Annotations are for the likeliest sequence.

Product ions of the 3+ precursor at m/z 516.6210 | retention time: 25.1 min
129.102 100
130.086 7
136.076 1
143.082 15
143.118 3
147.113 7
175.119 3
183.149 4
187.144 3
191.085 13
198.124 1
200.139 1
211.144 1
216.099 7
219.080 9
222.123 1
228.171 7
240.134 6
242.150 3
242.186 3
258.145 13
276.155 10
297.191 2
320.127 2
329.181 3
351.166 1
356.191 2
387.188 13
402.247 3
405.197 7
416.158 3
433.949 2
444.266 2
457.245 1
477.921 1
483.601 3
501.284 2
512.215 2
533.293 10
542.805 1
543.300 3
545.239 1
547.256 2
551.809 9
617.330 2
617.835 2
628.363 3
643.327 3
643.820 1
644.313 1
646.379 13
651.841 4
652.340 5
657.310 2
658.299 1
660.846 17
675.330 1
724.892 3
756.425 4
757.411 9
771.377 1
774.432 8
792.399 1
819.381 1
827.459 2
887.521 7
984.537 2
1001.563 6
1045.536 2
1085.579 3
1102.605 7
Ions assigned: 147.113 [y1 +K], 276.155 [y2 +E], 405.197 [y3 +E], 533.293 [y4 +K], 646.379 [y5 +I], 887.521 [y7 +LQ], 444.266 [y7²⁺], 1001.563 [y8 +N], 501.284 [y8²⁺], 1102.605 [y9 +T], 551.809 [y9²⁺], 617.330 [y10²⁺ +M], 660.846 [y11²⁺ +S], 724.892 [y12²⁺ +K], 483.601 [y12³⁺], 228.171 [b2 +VK], 129.102 [y1-H2O], 130.086 [y1-NH3], 258.145 [y2-H2O], 387.188 [y3-H2O], 628.363 [y5-H2O], 756.425 [y6-H2O], 757.411 [y6-NH3], 984.537 [y8-NH3], 1085.579 [y9-NH3], 542.805 [y9-H2O²⁺], 543.300 [y9-NH3²⁺], 651.841 [y11-H2O²⁺], 211.144 [b2-NH3], 297.191 [b3-H2O], 643.327 [b6-H2O], 644.313 [b6-NH3], 774.432 [prec²⁺], 191.085 [int(SM-CO)], 216.099 [int(TN)], 219.080 [int(SM)], 242.150 [int(LQ)], 242.186 [int(IK)], 320.127 [int(SMT)], 329.181 [int(TNL)], 356.191 [int(NLQ)], 617.835 [y10²⁺+i], 652.340 [y11-H2O²⁺+i]
Suggested sequence: VKSMTNLQIKEEK (prob. 0.99)
PTMs: none
Chemical formula: C66H118N18O22S
Monoisotopic mass: 1546.8389 Da
Error: +1.5 ppm
Matched intensity: 83%
Species: Homo sapiens
Neutral mass: 1546.841 Da
Residues the ladder does not order: L7-Q8

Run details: Source organism: Homo sapiens. Which fragmentation method? HCD.